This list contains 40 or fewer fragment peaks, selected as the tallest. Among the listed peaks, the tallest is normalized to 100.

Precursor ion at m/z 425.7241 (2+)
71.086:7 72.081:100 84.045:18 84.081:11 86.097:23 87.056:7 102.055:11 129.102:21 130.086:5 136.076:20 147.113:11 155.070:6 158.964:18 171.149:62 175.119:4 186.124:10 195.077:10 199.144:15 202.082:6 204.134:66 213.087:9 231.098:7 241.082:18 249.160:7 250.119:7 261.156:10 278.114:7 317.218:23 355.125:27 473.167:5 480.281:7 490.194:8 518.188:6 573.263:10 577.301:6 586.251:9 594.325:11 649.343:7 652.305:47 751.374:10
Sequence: VVSNW[+3.9949]NK (85%); alternatively something else (15%)
Modified residues: oxidation to kynurenine on W5 | Theoretical neutral mass: 849.4345 Da | Intensity explained: 47% | Source protein: Glycosyltransferase 2-like domain-containing protein (NVIE_008700, A0A060HPF0) | Position in protein: 74-80 | Taxon: Nitrososphaera viennensis | Order taken from the database: S3-W5
Explained peaks: {"72.081": "Imm-V", "171.149": "a2", "652.305": "y5", "129.102": "y1-H2O", "199.144": "b2", "147.113": "y1", "84.081": "Imm-K-NH3", "261.156": "y2", "573.263": "b5-NH3", "751.374": "y6", "87.056": "Imm-N", "202.082": "int SN", "130.086": "y1-NH3"}

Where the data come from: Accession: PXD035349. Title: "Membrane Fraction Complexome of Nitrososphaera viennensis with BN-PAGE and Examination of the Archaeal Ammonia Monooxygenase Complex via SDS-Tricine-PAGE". Species: Nitrososphaera viennensis EN76. The study characterises the membrane protein complexes of the ammonia-oxidizing archaeon Nitrososphaera viennensis to determine the subunit composition of the ammonia monooxygenase (AMO) complex. Membrane proteins from bioreactor-grown cells were separated by blue native PAGE, and gel bands were analysed by proteomics. The main AMO band was further resolved by SDS-Tricine-PAGE, and an AmoC band was digested with trypsin, chymotrypsin or GluC to distinguish AmoC homologs. Conditions of this sample: strain: EN76; material: membrane fraction; medium: freshwater medium with ammonium chloride and pyruvate; setting: continuous bioreactor culture; extract: n-dodecyl-beta-D-maltoside solubilised membrane proteins, gel bands. Cleaved with trypsin. The experiment used Q Exactive HF as its mass spectrometer. Note that fragments of known charge are reported as if singly charged.